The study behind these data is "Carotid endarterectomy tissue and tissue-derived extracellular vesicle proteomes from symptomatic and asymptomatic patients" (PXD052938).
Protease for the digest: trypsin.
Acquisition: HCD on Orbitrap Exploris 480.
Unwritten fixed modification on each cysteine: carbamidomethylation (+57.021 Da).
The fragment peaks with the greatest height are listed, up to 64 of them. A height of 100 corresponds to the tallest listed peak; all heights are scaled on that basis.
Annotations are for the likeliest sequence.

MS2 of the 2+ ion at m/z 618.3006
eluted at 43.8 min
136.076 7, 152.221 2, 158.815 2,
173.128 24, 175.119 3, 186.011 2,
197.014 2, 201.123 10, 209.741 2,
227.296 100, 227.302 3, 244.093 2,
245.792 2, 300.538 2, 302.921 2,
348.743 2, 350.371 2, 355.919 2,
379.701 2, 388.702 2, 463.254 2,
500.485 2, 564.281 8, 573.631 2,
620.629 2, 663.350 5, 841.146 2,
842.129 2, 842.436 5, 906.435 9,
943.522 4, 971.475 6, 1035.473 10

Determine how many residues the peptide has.
It has 10 residues.

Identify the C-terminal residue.
Arginine (R)

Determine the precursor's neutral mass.
It comes to 1234.587 Da, via (m/z − 1.00728) × 2.

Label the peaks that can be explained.
y1 (175.119); y4 (564.281); y5 (663.350); y7 (906.435); y8 (1035.473); b2 (201.123); y7-64 (842.436); y8-64 (971.475); a2 (173.128)

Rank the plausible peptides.
#1 SLEDQVEM[+15.9949]LR - 99%

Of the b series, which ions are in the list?
b2.

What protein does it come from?
Glucosidase 2 subunit beta (PRKCSH, P14314), residues 168 to 177.